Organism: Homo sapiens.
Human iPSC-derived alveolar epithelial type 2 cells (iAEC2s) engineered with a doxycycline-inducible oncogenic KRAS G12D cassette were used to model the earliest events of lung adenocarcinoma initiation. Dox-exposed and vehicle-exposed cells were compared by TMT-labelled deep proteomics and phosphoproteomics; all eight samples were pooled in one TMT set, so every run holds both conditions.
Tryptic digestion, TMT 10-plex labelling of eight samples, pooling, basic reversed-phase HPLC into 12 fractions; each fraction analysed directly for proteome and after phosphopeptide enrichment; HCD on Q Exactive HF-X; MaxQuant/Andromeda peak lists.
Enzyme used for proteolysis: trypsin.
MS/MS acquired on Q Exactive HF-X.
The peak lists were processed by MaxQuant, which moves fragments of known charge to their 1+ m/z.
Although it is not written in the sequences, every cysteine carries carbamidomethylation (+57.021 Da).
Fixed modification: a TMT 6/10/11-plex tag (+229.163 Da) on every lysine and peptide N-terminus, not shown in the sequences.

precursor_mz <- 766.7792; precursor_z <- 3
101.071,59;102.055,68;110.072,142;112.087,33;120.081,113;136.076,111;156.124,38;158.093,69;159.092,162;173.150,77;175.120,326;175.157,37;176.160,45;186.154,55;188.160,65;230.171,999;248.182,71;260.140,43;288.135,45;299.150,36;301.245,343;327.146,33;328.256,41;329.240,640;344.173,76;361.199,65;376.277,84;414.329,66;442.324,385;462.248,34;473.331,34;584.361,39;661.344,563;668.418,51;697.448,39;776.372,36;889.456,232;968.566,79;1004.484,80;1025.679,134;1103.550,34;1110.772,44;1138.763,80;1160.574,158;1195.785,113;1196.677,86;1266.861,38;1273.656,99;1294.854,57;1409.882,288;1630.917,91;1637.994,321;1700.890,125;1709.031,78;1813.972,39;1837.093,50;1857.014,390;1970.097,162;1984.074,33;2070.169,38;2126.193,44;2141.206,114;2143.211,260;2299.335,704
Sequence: VLPEKLGVDLDAQTWR
Est. probability: 99%
Mods: only the fixed ones
Molecular formula: C99[13C]8H174N24[15N]2O29
Precursor mass error: +0.4 ppm
Explained intensity: 72%
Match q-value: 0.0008
Source protein: Trifunctional purine biosynthetic protein adenosine-3 (GART, P22102)
Position in protein: 693-708
Taxon: Homo sapiens
Observed mass: 2297.316 Da
Identified fragments:
101.071,59 "imm Q";102.055,68 "imm E";110.072,142 "unassigned";112.087,33 "imm R-NH3";120.081,113 "unassigned";136.076,111 "unassigned";156.124,38 "unassigned";158.093,69 "y1-NH3";159.092,162 "imm W";173.150,77 "unassigned";175.120,326 "y1";175.157,37 "unassigned";176.160,45 "unassigned";186.154,55 "unassigned";188.160,65 "unassigned";230.171,999 "whole tag";248.182,71 "unassigned";260.140,43 "internal TW-CO";288.135,45 "internal TW";299.150,36 "unassigned";301.245,343 "a1";327.146,33 "unassigned";328.256,41 "unassigned";329.240,640 "b1";344.173,76 "y2-NH3";361.199,65 "y2";376.277,84 "unassigned";414.329,66 "a2";442.324,385 "b2";462.248,34 "y3";473.331,34 "unassigned";584.361,39 "internal PEK";661.344,563 "y5";668.418,51 "b4";697.448,39 "internal LPEK";776.372,36 "y6";889.456,232 "y7";968.566,79 "unassigned";1004.484,80 "y8";1025.679,134 "b5";1103.550,34 "y9";1110.772,44 "a6";1138.763,80 "b6";1160.574,158 "y10";1195.785,113 "b7";1196.677,86 "unassigned";1266.861,38 "a8";1273.656,99 "y11";1294.854,57 "b8";1409.882,288 "b9";1630.917,91 "y12";1637.994,321 "b11";1700.890,125 "unassigned";1709.031,78 "b12";1813.972,39 "unassigned";1837.093,50 "b13";1857.014,390 "y14";1970.097,162 "y15";1984.074,33 "unassigned";2070.169,38 "unassigned";2126.193,44 "unassigned";2141.206,114 "unassigned";2143.211,260 "unassigned";2299.335,704 "unassigned"